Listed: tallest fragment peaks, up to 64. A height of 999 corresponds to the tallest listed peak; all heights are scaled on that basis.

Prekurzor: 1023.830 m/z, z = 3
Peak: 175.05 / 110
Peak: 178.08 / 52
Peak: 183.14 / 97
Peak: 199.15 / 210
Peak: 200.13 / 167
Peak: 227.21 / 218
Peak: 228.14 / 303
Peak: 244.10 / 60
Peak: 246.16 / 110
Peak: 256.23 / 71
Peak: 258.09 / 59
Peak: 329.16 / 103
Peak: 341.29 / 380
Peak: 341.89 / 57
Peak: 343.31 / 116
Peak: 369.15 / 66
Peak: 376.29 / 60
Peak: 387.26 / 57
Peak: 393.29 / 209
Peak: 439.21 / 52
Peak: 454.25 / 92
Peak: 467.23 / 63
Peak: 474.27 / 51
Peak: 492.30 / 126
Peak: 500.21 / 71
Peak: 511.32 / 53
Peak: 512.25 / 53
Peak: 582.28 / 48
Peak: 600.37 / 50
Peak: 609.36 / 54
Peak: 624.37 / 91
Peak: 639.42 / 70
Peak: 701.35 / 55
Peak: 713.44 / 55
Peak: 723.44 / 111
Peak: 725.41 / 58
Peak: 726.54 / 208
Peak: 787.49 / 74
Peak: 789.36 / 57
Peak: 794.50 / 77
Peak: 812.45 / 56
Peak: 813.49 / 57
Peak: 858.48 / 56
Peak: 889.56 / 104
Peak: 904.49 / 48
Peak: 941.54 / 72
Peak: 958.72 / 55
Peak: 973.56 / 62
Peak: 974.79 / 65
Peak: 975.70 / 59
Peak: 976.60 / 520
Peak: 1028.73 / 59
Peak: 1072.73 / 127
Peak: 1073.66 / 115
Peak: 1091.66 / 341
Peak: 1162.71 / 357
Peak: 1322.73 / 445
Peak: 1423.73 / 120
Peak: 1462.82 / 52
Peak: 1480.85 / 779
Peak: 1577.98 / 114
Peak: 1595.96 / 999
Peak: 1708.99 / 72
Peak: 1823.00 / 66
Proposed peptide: (cam)-LLGGLM(ox)EADVNEEGVQEALSFAVSEFNK (0.30)
Measured neutral mass: 3068.468 Da
What each peak is: y5 (624.37) | y6 (723.44) | y7 (794.50) | y8 (941.54) | y9 (1028.73) | y15^2 (813.49) | b3 (341.29) | b5 (511.32) | b7 (787.49) | b8 (858.48) | b9 (973.56) | b10 (1072.73) | y2-NH3 (244.10) | b25-H2O^2 (1322.73)

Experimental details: The proteins underwent trypsin digestion. Peptide fragmentation: HCD. Fragment masses are of low resolution, good to about 0.5 m/z.